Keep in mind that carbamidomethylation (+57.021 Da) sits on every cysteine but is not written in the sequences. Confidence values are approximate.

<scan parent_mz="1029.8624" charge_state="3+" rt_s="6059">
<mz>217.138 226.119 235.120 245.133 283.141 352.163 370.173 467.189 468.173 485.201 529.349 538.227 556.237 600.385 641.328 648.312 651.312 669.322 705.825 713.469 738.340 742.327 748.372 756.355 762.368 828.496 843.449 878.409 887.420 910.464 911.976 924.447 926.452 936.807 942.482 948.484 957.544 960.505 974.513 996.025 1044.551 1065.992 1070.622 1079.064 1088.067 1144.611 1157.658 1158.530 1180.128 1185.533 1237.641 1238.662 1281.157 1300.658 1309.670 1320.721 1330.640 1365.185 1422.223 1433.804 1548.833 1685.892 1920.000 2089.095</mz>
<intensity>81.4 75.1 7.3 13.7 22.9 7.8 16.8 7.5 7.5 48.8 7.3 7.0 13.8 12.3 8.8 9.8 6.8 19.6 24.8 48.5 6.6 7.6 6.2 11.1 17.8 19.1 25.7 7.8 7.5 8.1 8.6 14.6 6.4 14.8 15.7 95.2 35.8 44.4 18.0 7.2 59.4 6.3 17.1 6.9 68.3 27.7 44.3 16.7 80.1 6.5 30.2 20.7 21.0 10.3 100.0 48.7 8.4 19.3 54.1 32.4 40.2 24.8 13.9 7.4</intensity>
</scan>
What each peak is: 1309.670 y24^2 | 948.484 y26^3 | 217.138 a2 | 1180.128 y21^2 | 226.119 internal PQ | 1088.067 y19^2 | 1044.551 y18^2 | 1422.223 y26^2 | 485.201 internal PQGSD | 1320.721 y11 | 713.469 y6 | 960.505 y16^2 | 1157.658 y10 | 1548.833 y13 | 957.544 y8 | 1433.804 y12 | 1237.641 y22^2 | 1144.611 y20^2 | 843.449 y14^2 | 1685.892 y14 | 283.141 internal PQG | 1281.157 y23^2 | 1365.185 y25-17^2 | 828.496 y7 | 1070.622 y9 | 370.173 internal PQGS | 1920.000 y16 | 556.237 internal PQGSDA | 245.133 b2 | 600.385 y5 | 1300.658 y24-18^2 | 911.976 y15^2 | 529.349 y4 | 235.120 internal PH | 996.025 y17^2 | 1079.064 y19-18^2
Interpretation: MIPQGSDAISPAPHHDIYSIEDLAQLIR
Probability correct: 99%
Modifications: none
Formula: C136H215N37O43S
Calculated monoisotopic mass: 3086.5495 Da
Error: +5.1 ppm
Matched intensity: 81%
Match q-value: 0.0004
Neutral mass: 3086.565 Da

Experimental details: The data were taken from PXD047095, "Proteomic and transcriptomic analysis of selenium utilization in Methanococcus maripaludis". The sample was taken from Methanococcus maripaludis. Sample conditions: strain: JJ (DSM 2067); genome: CP026606; material: cells; medium: McSe medium. Digested with trypsin. Instrument: Q Exactive (fragmentation by HCD).